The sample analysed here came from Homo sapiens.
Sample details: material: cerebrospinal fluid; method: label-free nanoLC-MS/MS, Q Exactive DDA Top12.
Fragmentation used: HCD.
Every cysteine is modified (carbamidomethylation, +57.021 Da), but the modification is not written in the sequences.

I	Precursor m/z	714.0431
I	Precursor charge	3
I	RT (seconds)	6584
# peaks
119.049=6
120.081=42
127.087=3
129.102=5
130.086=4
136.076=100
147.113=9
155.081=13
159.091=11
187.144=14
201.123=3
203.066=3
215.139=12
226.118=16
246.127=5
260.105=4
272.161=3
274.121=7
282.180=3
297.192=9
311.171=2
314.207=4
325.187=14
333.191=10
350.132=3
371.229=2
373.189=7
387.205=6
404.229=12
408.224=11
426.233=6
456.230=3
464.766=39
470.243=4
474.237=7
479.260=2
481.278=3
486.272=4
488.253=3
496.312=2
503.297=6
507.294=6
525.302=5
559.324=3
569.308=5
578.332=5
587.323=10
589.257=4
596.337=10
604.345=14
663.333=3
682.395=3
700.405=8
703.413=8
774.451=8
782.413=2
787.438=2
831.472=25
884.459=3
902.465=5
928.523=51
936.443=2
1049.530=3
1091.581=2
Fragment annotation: 147.113 y1 +K, 333.191 y2 +W, 404.229 y3 +A, 503.297 y4 +V, 604.345 y5 +T, 703.413 y6 +V, 774.451 y7 +A, 831.472 y8 +G, 928.523 y9 +P, 464.766 y9 2+, 1091.581 y10 +Y, 215.139 b2 +TL, 314.207 b3 +V, 474.237 b4 +C, 587.323 b5 +L, 700.405 b6 +I, 787.438 b7 +S, 902.465 b8 +D, 1049.530 b9 +F, 129.102 y1-H2O, 130.086 y1-NH3, 387.205 y3-NH3, 486.272 y4-NH3, 456.230 b4-H2O, 569.308 b5-H2O, 682.395 b6-H2O, 884.459 b8-H2O, 187.144 a2, 559.324 a5, 127.087 int. PG-CO, 155.081 int. PG, 201.123 int. IS, 203.066 int. SD, 226.118 int. PGA, 246.127 int. CL-CO, 260.105 int. VC, 272.161 int. AVT, 274.121 int. CL, 325.187 int. PGAV, 350.132 int. SDF, 371.229 int. AVTV, 373.189 int. LVC, 426.233 int. PGAVT, 525.302 int. PGAVTV, 120.081 Imm-F, 136.076 Imm-Y, 159.091 Imm-W
Candidate: TLVCLISDFYPGAVTVAWK (firm)
PTMs: only the fixed ones
Formula: C101H154N22O27S
Error: +0.0 ppm
Explained intensity: 87%